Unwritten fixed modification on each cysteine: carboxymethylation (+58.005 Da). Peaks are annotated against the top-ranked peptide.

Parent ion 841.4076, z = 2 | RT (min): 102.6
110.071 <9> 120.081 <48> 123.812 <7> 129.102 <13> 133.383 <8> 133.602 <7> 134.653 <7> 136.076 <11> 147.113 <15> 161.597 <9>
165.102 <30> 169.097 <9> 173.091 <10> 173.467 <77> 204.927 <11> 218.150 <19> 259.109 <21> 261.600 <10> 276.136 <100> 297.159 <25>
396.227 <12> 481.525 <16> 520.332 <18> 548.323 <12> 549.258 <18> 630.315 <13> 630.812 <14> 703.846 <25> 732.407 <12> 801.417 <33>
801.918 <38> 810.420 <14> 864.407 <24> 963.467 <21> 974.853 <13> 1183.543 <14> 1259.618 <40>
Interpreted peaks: [(147.113, "y1 +K"), (218.150, "y2 +A"), (549.258, "y5 +SEN(deam)"), (864.407, "y8 +TDV"), (963.467, "y9 +V"), (1259.618, "y12 +PAQ"), (630.315, "y12++"), (703.846, "y13++ +F"), (276.136, "b2 +FQ"), (129.102, "y1-H2O"), (259.109, "b2-NH3"), (169.097, "PA internal"), (297.159, "PAQ internal"), (396.227, "PAQV internal"), (120.081, "F immonium"), (630.812, "y12++ iso1")]
Proposed sequence: FQFPAQVTDVSEN(deam)AK (prob. 95%)
Mods: deamidation on N13; Mass error: +0.7 ppm; Intensity explained: 53%; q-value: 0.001; Protein match: Serine/threonine-protein kinase MRCK alpha (CDC42BPA, Q5VT25); Residues: 301-315; Neutral mass: 1680.801 Da; Residues the ladder does not order: F1-Q2, P4-Q6, T8-V10, S11-N13

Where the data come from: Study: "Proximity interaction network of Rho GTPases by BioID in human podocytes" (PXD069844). The analysed material came from Homo sapiens. Sample conditions: material: immortalized podocytes, streptavidin pulldown; treatment: BioID bait Cdc42; genotype: wild type. Peptides were generated by digestion with trypsin. Measured on Orbitrap Fusion.